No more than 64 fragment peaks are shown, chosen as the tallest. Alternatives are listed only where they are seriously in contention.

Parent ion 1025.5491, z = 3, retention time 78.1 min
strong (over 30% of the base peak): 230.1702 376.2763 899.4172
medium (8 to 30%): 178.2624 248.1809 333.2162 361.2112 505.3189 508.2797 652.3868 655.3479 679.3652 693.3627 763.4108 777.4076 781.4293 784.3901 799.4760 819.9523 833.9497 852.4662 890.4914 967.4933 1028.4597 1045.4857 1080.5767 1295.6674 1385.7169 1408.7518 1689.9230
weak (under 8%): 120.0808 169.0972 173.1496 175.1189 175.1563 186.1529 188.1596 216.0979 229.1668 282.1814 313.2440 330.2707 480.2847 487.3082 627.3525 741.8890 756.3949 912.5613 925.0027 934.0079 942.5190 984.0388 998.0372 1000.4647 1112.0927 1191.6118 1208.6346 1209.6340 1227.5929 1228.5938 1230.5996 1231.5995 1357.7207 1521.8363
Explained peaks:
- 376.2763: y1 +K(tmt)
- 505.3189: y2 +E
- 652.3868: y3 +F
- 781.4293: y4 +E
- 852.4662: y5 +A
- 967.4933: y6 +D
- 1080.5767: y7 +I
- 1208.6346: y8 +Q
- 1295.6674: y9 +S
- 1408.7518: y10 +L
- 1521.8363: y11 +L
- 1689.9230: y13 +PA
- 1357.7207: y19²⁺
- 361.2112: b1 +(tmt)-M
- 508.2797: b2 +F
- 655.3479: b3 +F
- 784.3901: b4 +E
- 899.4172: b5 +D
- 1028.4597: b6 +E
- 1385.7169: b7 +K(tmt)
- 693.3627: b7²⁺
- 741.8890: b8²⁺ +P
- 777.4076: b9²⁺ +A
- 833.9497: b10²⁺ +L
- 890.4914: b11²⁺ +L
- 934.0079: b12²⁺ +S
- 998.0372: b13²⁺ +Q
- 1112.0927: b15²⁺ +ID
- 487.3082: y2-H2O
- 1191.6118: y8-NH3
- 925.0027: b12-H2O²⁺
- 333.2162: a1
- 480.2847: a2
- 627.3525: a3
- 756.3949: a4
- 1000.4647: a6
- 169.0972: int(PA)
- 216.0979: int(SQ)
- 282.1814: int(PAL)
- 120.0808: imm(F)
- 230.1702: whole tag
- 1209.6340: y8+i
Best hit: (tmt)-MFFEDEK(tmt)PALLSQIDAEFEK(tmt) 0.99
Modifications: a TMT 6/10/11-plex tag on the N-terminus, a TMT 6/10/11-plex tag on K7 and a TMT 6/10/11-plex tag on K20 | Calculated mass: 3073.6291 Da | Precursor error: -1.2 ppm | Share of listed intensity explained: 78% | Cleavages seen: 19 of 19 | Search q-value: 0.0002 | Measured neutral mass: 3073.625 Da

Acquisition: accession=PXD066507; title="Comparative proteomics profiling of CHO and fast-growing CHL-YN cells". Source organism: Cricetulus griseus. The study compares the proteomes of antibody-producing Chinese hamster lung (CHL-YN) cells, antibody-producing CHO-K1 cells and Chinese hamster lung tissue. The aim is to find which features of the fast-growing CHL-YN host come from the tissue and which are unique to the cell line. Biological triplicates of each group were TMT10plex-labelled, pooled and fractionated into 24 fractions, so each run holds all groups. The sample: tmt channels: CHO-K1-IgG cells, CHL-YN-IgG cells, lung tissue (triplicates); fraction: 12. Proteins were digested with trypsin. Instrument = Orbitrap Fusion Lumos; fragmentation = HCD.